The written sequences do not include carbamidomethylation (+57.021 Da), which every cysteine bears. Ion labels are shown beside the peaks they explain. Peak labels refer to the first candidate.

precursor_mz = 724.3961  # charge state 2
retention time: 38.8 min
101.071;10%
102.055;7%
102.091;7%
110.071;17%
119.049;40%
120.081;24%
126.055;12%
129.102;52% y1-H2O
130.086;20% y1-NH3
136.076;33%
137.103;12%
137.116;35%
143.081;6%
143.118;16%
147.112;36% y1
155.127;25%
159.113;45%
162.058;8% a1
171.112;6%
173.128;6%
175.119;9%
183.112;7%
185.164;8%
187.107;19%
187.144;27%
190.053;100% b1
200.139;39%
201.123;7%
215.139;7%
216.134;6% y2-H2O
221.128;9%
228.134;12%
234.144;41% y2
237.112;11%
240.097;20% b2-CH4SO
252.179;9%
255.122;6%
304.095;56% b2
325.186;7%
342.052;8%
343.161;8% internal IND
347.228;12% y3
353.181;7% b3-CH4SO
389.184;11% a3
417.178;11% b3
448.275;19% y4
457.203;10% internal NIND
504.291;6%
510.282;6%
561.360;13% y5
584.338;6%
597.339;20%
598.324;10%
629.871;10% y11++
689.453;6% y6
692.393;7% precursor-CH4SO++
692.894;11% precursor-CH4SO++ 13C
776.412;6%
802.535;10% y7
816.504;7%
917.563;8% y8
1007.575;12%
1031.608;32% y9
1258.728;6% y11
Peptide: (ac)-M(ox)NINDLKLTLSK
ID confidence: 0.99
Molecular formula: C62H110N16O21S
Mass error: +1.7 ppm
Explained intensity: 48%
Organism: Homo sapiens
Observed mass: 1446.778 Da

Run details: Sample species: Homo sapiens. Recorded for this sample: strain: MDA-MB-231; material: conditioned medium (secretome); method: SILAC, Q Exactive. Protease used: trypsin. Frag. method: HCD.